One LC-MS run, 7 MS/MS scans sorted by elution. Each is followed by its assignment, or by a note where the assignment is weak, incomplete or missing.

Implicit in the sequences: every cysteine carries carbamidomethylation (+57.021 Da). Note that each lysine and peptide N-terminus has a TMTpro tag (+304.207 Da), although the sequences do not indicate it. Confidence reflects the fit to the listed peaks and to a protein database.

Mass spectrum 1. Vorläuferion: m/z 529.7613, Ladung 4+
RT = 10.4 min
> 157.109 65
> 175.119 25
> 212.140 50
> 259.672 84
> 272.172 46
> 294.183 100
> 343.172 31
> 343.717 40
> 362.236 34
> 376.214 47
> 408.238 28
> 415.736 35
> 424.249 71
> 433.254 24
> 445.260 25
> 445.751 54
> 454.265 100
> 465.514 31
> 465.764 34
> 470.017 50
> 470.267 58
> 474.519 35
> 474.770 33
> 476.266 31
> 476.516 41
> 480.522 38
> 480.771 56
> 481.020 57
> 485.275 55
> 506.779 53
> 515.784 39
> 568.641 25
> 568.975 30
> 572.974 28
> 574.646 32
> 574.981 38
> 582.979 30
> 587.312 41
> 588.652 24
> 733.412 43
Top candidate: GRS[+79.9663]VEQS[+79.9663]PPRERPR via the M+1 peak
Chance of being right: 99%
Cleavages seen: 6 of 13 | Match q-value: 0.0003 | Source protein: Dapper homolog 3 (Dact3, Q0PHV7) | Protein's organism: Mus musculus
Interpreted peaks:
> 157.109 65 y1-H2O
> 175.119 25 y1
> 212.140 50 n/a
> 259.672 84 b2++
> 272.172 46 y2
> 294.183 100 b3-H3PO4++
> 343.172 31 b3++
> 343.717 40 b4-H3PO4++
> 362.236 34 b1
> 376.214 47 n/a
> 408.238 28 b5-H3PO4++
> 415.736 35 n/a
> 424.249 71 n/a
> 433.254 24 n/a
> 445.260 25 y7-H2O++
> 445.751 54 y7-NH3++
> 454.265 100 y7++
> 465.514 31 n/a
> 465.764 34 n/a
> 470.017 50 n/a
> 470.267 58 n/a
> 474.519 35 n/a
> 474.770 33 n/a
> 476.266 31 n/a
> 476.516 41 n/a
> 480.522 38 n/a
> 480.771 56 n/a
> 481.020 57 n/a
> 485.275 55 n/a
> 506.779 53 n/a
> 515.784 39 n/a
> 568.641 25 n/a
> 568.975 30 n/a
> 572.974 28 n/a
> 574.646 32 n/a
> 574.981 38 n/a
> 582.979 30 n/a
> 587.312 41 n/a
> 588.652 24 n/a
> 733.412 43 internal PPRERP

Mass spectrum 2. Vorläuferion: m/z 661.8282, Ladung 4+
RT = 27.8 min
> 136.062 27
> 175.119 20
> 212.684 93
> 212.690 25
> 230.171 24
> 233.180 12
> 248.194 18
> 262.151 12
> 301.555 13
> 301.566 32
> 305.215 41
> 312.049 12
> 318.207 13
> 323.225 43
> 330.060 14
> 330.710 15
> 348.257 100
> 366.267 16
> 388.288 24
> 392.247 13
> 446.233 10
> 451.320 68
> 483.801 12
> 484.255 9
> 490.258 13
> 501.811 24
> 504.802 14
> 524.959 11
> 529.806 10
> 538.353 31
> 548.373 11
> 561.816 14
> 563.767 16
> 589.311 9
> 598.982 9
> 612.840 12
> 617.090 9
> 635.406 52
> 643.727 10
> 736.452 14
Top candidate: QARPES[+79.9663]SSRGGS[+79.9663]LETPSK via the M+2 peak
Chance of being right: 15%
Other contenders: QARPESS[+79.9663]SRGGS[+79.9663]LETPSK via the M+2 peak - 10%; QARPES[+79.9663]SS[+79.9663]RGGSLETPSK via the M+2 peak - 10%; QARPES[+79.9663]S[+79.9663]SRGGSLETPSK via the M+2 peak - 10%
Too few site-determining ions to place the modification firmly.
Interpreted peaks, assuming the first:
> 136.062 27 n/a
> 175.119 20 n/a
> 212.684 93 n/a
> 212.690 25 n/a
> 230.171 24 n/a
> 233.180 12 n/a
> 248.194 18 n/a
> 262.151 12 n/a
> 301.555 13 n/a
> 301.566 32 n/a
> 305.215 41 cleaved tag
> 312.049 12 n/a
> 318.207 13 y3++
> 323.225 43 n/a
> 330.060 14 n/a
> 330.710 15 b3++
> 348.257 100 n/a
> 366.267 16 n/a
> 388.288 24 n/a
> 392.247 13 n/a
> 446.233 10 n/a
> 451.320 68 y1
> 483.801 12 n/a
> 484.255 9 n/a
> 490.258 13 n/a
> 501.811 24 n/a
> 504.802 14 n/a
> 524.959 11 n/a
> 529.806 10 n/a
> 538.353 31 y2
> 548.373 11 n/a
> 561.816 14 n/a
> 563.767 16 n/a
> 589.311 9 n/a
> 598.982 9 n/a
> 612.840 12 n/a
> 617.090 9 n/a
> 635.406 52 y3
> 643.727 10 n/a
> 736.452 14 y4

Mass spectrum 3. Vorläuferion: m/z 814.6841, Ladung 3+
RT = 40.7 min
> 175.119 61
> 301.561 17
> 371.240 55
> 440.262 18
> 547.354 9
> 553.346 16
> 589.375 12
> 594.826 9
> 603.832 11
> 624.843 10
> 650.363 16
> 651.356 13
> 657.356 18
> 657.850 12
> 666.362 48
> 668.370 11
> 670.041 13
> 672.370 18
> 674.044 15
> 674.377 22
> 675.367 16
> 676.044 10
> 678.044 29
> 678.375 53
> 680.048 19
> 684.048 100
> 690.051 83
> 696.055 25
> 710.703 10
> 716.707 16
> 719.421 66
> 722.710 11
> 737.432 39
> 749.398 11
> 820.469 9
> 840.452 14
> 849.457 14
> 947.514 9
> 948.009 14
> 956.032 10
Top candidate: QRPY[+79.9663]S[+79.9663]SSRT[+79.9663]PSIS[+79.9663]PVR
Chance of being right: 10%
Other contenders: QRPYS[+79.9663]SS[+79.9663]RT[+79.9663]PSIS[+79.9663]PVR - 10%; QRPYS[+79.9663]S[+79.9663]SRT[+79.9663]PSIS[+79.9663]PVR - 10%; QRPY[+79.9663]SS[+79.9663]SRT[+79.9663]PSIS[+79.9663]PVR - 10%
Too few site-determining ions to place the modification firmly.
Interpreted peaks, assuming the first:
> 175.119 61 y1
> 301.561 17 n/a
> 371.240 55 y3
> 440.262 18 y4-H3PO4
> 547.354 9 n/a
> 553.346 16 y5-H3PO4
> 589.375 12 b2
> 594.826 9 n/a
> 603.832 11 n/a
> 624.843 10 n/a
> 650.363 16 n/a
> 651.356 13 n/a
> 657.356 18 n/a
> 657.850 12 n/a
> 666.362 48 n/a
> 668.370 11 n/a
> 670.041 13 n/a
> 672.370 18 n/a
> 674.044 15 n/a
> 674.377 22 n/a
> 675.367 16 n/a
> 676.044 10 n/a
> 678.044 29 n/a
> 678.375 53 n/a
> 680.048 19 n/a
> 684.048 100 n/a
> 690.051 83 n/a
> 696.055 25 n/a
> 710.703 10 n/a
> 716.707 16 n/a
> 719.421 66 n/a
> 722.710 11 n/a
> 737.432 39 y7-H3PO4
> 749.398 11 n/a
> 820.469 9 n/a
> 840.452 14 n/a
> 849.457 14 n/a
> 947.514 9 n/a
> 948.009 14 n/a
> 956.032 10 n/a

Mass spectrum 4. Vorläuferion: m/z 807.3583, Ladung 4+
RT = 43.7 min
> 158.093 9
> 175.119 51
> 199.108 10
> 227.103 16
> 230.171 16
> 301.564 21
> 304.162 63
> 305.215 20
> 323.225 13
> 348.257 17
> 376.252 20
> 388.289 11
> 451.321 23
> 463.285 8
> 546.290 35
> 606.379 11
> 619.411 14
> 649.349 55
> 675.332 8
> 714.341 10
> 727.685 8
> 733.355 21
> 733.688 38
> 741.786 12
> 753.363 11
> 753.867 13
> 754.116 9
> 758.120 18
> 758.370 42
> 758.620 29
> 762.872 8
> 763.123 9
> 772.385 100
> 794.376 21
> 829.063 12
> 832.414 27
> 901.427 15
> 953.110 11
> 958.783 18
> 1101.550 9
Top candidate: ASADNS[+79.9663]PGRGSRDGSTGS[+79.9663]SLEPELEER via the M+1 peak
Chance of being right: 25%
Other contenders: ASADNS[+79.9663]PGRGSRDGS[+79.9663]TGSSLEPELEER via the M+1 peak - 20%; ASADNS[+79.9663]PGRGS[+79.9663]RDGSTGSSLEPELEER via the M+1 peak - 15%; ASADNS[+79.9663]PGRGSRDGST[+79.9663]GSSLEPELEER via the M+1 peak - 15%
Too few site-determining ions to place the modification firmly.
Interpreted peaks, assuming the first:
> 158.093 9 y1-NH3
> 175.119 51 y1
> 199.108 10 internal EP-CO
> 227.103 16 internal EP
> 230.171 16 n/a
> 301.564 21 n/a
> 304.162 63 y2
> 305.215 20 cleaved tag
> 323.225 13 n/a
> 348.257 17 a1
> 376.252 20 b1
> 388.289 11 n/a
> 451.321 23 n/a
> 463.285 8 b2
> 546.290 35 y4
> 606.379 11 n/a
> 619.411 14 n/a
> 649.349 55 b4
> 675.332 8 y5
> 714.341 10 n/a
> 727.685 8 n/a
> 733.355 21 n/a
> 733.688 38 n/a
> 741.786 12 n/a
> 753.363 11 n/a
> 753.867 13 n/a
> 754.116 9 n/a
> 758.120 18 n/a
> 758.370 42 n/a
> 758.620 29 n/a
> 762.872 8 n/a
> 763.123 9 n/a
> 772.385 100 y6
> 794.376 21 n/a
> 829.063 12 n/a
> 832.414 27 b6-H3PO4
> 901.427 15 y7
> 953.110 11 n/a
> 958.783 18 n/a
> 1101.550 9 y9

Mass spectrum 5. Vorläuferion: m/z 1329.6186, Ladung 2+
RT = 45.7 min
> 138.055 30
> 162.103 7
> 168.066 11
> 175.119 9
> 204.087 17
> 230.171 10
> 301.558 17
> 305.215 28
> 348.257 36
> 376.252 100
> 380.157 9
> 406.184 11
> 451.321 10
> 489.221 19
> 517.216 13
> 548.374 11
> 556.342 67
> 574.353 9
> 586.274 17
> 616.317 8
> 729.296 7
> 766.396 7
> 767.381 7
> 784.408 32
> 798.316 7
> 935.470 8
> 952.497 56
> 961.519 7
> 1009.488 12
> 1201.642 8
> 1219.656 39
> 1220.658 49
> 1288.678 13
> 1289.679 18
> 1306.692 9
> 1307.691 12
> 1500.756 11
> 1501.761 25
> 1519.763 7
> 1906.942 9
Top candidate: APT[+79.9663]PGGGHPDS[+79.9663]PGLPAPAGQQQR via the M+1 peak
Chance of being right: 90%
Cleavages seen: 6 of 22 | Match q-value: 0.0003 | Source protein: Amyloid-beta A4 precursor protein-binding family A member 1 (Apba1, B2RUJ5) | Protein's organism: Mus musculus
Interpreted peaks:
> 138.055 30 n/a
> 162.103 7 n/a
> 168.066 11 n/a
> 175.119 9 y1
> 204.087 17 n/a
> 230.171 10 n/a
> 301.558 17 n/a
> 305.215 28 cleaved tag
> 348.257 36 a1
> 376.252 100 b1
> 380.157 9 n/a
> 406.184 11 internal PGGGH
> 451.321 10 n/a
> 489.221 19 n/a
> 517.216 13 n/a
> 548.374 11 n/a
> 556.342 67 b3-H3PO4
> 574.353 9 n/a
> 586.274 17 n/a
> 616.317 8 y5
> 729.296 7 n/a
> 766.396 7 n/a
> 767.381 7 y7-NH3
> 784.408 32 y7
> 798.316 7 n/a
> 935.470 8 y9-NH3
> 952.497 56 y9
> 961.519 7 b8-H3PO4
> 1009.488 12 n/a
> 1201.642 8 n/a
> 1219.656 39 y12
> 1220.658 49 y12 isotope
> 1288.678 13 y13-H3PO4
> 1289.679 18 y13-H3PO4 isotope
> 1306.692 9 n/a
> 1307.691 12 n/a
> 1500.756 11 y15-H3PO4
> 1501.761 25 y15-H3PO4 isotope
> 1519.763 7 n/a
> 1906.942 9 n/a

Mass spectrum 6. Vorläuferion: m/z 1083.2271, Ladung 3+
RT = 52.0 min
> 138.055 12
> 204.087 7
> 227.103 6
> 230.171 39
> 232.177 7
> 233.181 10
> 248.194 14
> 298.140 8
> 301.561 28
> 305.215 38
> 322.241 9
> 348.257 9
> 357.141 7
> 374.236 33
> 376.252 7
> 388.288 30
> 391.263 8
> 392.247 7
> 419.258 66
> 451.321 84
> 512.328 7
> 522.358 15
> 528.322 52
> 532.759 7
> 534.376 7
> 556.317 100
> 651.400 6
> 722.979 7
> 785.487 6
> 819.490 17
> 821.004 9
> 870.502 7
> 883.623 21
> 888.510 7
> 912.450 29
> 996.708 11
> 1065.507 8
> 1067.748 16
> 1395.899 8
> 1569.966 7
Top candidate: NHPGSDTS[+79.9663]PEAEASSGGGGVALKK via the M+2 peak
Chance of being right: 50%
Other contenders: NHPGSDT[+79.9663]SPEAEASSGGGGVALKK via the M+2 peak - 20%; NHPGSDTSPEAEASS[+79.9663]GGGGVALKK via the M+2 peak - 10%; NHPGSDTSPEAEAS[+79.9663]SGGGGVALKK via the M+2 peak - 5%
Too few site-determining ions to place the modification firmly.
Source protein: Large neutral amino acids transporter small subunit 2 (Slc7a8, Q9QXW9) | Protein's organism: Mus musculus
Interpreted peaks, assuming the first:
> 138.055 12 n/a
> 204.087 7 n/a
> 227.103 6 internal PE
> 230.171 39 n/a
> 232.177 7 n/a
> 233.181 10 n/a
> 248.194 14 n/a
> 298.140 8 internal PEA
> 301.561 28 n/a
> 305.215 38 cleaved tag
> 322.241 9 n/a
> 348.257 9 n/a
> 357.141 7 internal PGSD
> 374.236 33 n/a
> 376.252 7 n/a
> 388.288 30 n/a
> 391.263 8 a1
> 392.247 7 n/a
> 419.258 66 b1
> 451.321 84 y1
> 512.328 7 n/a
> 522.358 15 n/a
> 528.322 52 a2
> 532.759 7 n/a
> 534.376 7 y4++
> 556.317 100 b2
> 651.400 6 n/a
> 722.979 7 n/a
> 785.487 6 n/a
> 819.490 17 n/a
> 821.004 9 n/a
> 870.502 7 n/a
> 883.623 21 y2
> 888.510 7 n/a
> 912.450 29 b6
> 996.708 11 y3
> 1065.507 8 n/a
> 1067.748 16 y4
> 1395.899 8 n/a
> 1569.966 7 n/a

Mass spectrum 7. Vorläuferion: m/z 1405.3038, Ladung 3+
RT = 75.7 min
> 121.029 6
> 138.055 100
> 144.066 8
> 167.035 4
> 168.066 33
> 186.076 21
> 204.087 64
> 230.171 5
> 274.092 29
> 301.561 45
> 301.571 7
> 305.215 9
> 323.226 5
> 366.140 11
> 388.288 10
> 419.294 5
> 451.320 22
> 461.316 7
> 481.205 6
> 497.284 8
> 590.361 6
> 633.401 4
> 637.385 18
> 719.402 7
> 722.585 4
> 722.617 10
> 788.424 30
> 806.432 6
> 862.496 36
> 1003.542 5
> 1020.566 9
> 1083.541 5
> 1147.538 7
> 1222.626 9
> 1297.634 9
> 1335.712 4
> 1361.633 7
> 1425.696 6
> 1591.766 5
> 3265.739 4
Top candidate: REES[+79.9663]PM[+15.9949]DVDQPS[+79.9663]PSAQDTQSIVISDGTPQGEK via the M+1 peak
Chance of being right: 25%
Other contenders: REES[+79.9663]PM[+15.9949]DVDQPSPSAQDTQS[+79.9663]IVISDGTPQGEK via the M+1 peak - 15%; REES[+79.9663]PM[+15.9949]DVDQPSPSAQDT[+79.9663]QSIVISDGTPQGEK via the M+1 peak - 10%; REES[+79.9663]PM[+15.9949]DVDQPSPS[+79.9663]AQDTQSIVISDGTPQGEK via the M+1 peak - 10%
Too few site-determining ions to place the modification firmly.
Interpreted peaks, assuming the first:
> 121.029 6 n/a
> 138.055 100 n/a
> 144.066 8 n/a
> 167.035 4 n/a
> 168.066 33 n/a
> 186.076 21 n/a
> 204.087 64 n/a
> 230.171 5 n/a
> 274.092 29 n/a
> 301.561 45 n/a
> 301.571 7 n/a
> 305.215 9 cleaved tag
> 323.226 5 n/a
> 366.140 11 n/a
> 388.288 10 n/a
> 419.294 5 n/a
> 451.320 22 y1
> 461.316 7 b1
> 481.205 6 n/a
> 497.284 8 n/a
> 590.361 6 b2
> 633.401 4 n/a
> 637.385 18 y3
> 719.402 7 b3
> 722.585 4 n/a
> 722.617 10 n/a
> 788.424 30 b4-H3PO4
> 806.432 6 n/a
> 862.496 36 y5
> 1003.542 5 y7-NH3
> 1020.566 9 y7
> 1083.541 5 n/a
> 1147.538 7 b7-H3PO4
> 1222.626 9 y9
> 1297.634 9 n/a
> 1335.712 4 y10
> 1361.633 7 b9-H3PO4
> 1425.696 6 n/a
> 1591.766 5 n/a
> 3265.739 4 n/a

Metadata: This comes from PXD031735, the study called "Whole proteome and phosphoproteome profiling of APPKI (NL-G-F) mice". Organism(s): Mus musculus. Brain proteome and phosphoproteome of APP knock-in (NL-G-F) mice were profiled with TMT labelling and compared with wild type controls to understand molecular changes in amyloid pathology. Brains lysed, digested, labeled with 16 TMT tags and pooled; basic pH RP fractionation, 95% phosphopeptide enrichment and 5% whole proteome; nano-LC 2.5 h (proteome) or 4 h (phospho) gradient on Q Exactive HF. Sample details: material: brain. Enzyme: trypsin. Mass spectrometer Q Exactive HF, fragmentation HCD.